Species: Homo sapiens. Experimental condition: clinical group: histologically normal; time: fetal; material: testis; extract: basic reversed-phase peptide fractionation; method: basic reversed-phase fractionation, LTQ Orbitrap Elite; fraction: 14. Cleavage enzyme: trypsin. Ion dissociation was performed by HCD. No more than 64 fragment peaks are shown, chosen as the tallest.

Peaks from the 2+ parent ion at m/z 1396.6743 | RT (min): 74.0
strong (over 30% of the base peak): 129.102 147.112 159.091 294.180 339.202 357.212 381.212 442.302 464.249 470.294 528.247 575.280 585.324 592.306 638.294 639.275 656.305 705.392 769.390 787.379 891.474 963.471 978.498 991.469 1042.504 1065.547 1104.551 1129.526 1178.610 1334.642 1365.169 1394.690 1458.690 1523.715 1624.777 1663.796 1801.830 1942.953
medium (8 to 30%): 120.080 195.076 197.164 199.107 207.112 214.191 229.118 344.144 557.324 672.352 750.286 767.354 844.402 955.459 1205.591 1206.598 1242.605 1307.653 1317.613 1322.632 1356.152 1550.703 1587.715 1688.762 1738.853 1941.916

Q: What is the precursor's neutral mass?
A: First m/z − 1.00728, then × 2: 2791.334 Da.

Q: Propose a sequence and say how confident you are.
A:
1) KIDLDSDGFLTESELSSWIQM(+15.99)SFK	0.99

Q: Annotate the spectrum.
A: {"imm F": 120.080, "y1-H2O+": 129.102, "y1+": 147.112, "imm W": 159.091, "a2+": 214.191, "int. ID": 229.118, "y2+": 294.180, "b3-H2O+": 339.202, "int. DLD": 344.144, "b3+": 357.212, "y3+": 381.212, "a4+": 442.302, "y4-CH4SO+": 464.249, "b4+": 470.294, "y4+": 528.247, "a5+": 557.324, "b5+": 585.324, "y5-CH4SO+": 592.306, "y5-H2O+": 638.294, "y5-NH3+": 639.275, "y5+": 656.305, "b6+": 672.352, "y6-CH4SO+": 705.392, "b14-NH3++": 767.354, "y6+": 769.390, "b7+": 787.379, "b8+": 844.402, "y7-CH4SO+": 891.474, "y7+": 955.459, "a9+": 963.471, "y8-CH4SO+": 978.498, "b9+": 991.469, "y8+": 1042.504, "b10+": 1104.551, "y9+": 1129.526, "y10-CH4SO+": 1178.610, "b11+": 1205.591, "b11+ iso1": 1206.598, "y10+": 1242.605, "y11-CH4SO+": 1307.653, "b12-NH3+": 1317.613, "b12+": 1334.642, "y12-CH4SO+": 1394.690, "y12+": 1458.690, "b14+": 1550.703, "y13+": 1587.715, "y14-CH4SO+": 1624.777, "b15+": 1663.796, "y14+": 1688.762}

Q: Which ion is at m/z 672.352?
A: The m/z 672.352 peak is b6+, meaning the first 6 residues (KIDLDS), charge 1+.

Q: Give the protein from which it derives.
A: Reticulocalbin-2 (RCN2, Q14257), residues 72 to 95.